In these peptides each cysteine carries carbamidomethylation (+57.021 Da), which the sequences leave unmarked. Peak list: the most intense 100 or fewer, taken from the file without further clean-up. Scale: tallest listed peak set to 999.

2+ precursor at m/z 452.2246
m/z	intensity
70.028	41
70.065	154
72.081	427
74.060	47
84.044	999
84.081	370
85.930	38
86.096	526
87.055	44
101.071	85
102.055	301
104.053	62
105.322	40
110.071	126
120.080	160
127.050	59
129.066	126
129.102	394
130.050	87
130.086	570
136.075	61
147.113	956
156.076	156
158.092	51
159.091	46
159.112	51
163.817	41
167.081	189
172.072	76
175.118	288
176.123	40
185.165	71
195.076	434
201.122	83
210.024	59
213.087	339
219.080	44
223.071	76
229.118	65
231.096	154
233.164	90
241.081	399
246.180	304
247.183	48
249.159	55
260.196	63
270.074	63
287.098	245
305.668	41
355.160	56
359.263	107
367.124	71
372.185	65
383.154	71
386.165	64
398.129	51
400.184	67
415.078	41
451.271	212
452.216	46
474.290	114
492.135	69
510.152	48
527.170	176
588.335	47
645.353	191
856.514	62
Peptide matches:
- EEGNDLVK: 99%
PTMs: none
Elemental formula: C37H62N10O16
Calculated mass: 902.4345 Da
Mass error: +0.1 ppm
Bonds covered: 6 of 7
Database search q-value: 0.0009
Species: Mus musculus
Observed mass: 902.435 Da
Order not shown by the fragments: none
Fragment annotation:
84.044  immonium E-H2O
147.113  y1
130.086  y1-NH3
86.096  immonium L/I
72.081  immonium V
241.081  b2-H2O
129.102  y1-H2O
84.081  immonium K-NH3
246.180  y2
102.055  a1
287.098  int(GND)
645.353  y6
527.170  b5-H2O
231.096  a2
474.290  y4
359.263  y3
201.122  int(DL-CO)
172.072  int(GN)
400.184  int(GNDL)
229.118  int(DL)
247.183  y2 isotope
588.335  y5
87.055  immonium N

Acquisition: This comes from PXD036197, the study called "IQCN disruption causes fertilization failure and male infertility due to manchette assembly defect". organism=Mus musculus. Sample conditions: strain: C57BL/6J; material: testis; time: 8 weeks of age; extract: calmodulin immunoprecipitation eluate. Digestion enzyme: trypsin. The instrument was Q Exactive HF. Charge deconvolution was applied to those fragments whose charge was readable.